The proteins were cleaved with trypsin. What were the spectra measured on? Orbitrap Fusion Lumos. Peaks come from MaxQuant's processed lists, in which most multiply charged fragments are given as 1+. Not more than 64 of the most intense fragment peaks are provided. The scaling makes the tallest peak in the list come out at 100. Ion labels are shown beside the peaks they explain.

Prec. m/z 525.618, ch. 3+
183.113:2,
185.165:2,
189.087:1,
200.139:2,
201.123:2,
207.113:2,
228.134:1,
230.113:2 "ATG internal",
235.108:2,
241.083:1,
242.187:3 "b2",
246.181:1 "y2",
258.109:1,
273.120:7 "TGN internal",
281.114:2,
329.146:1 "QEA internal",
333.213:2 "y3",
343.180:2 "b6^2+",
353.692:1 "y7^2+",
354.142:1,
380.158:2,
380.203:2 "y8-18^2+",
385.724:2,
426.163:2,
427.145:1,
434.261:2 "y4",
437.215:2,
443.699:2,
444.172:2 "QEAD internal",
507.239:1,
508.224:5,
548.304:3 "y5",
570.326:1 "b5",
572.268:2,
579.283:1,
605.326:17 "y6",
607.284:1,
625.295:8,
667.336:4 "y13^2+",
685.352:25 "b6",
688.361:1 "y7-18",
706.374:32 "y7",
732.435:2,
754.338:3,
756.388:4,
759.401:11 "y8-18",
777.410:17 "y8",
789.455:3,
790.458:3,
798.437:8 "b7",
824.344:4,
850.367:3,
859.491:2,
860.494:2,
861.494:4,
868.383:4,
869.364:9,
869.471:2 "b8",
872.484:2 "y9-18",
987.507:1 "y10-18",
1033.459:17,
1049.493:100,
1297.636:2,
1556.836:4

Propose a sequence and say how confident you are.
LKQEADIATGNTSVK
Estimated confidence: 99%
Also possible: n/a

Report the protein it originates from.
Transcription factor IIIB 70 kDa subunit (BRF1, P29056), residues 503 to 517.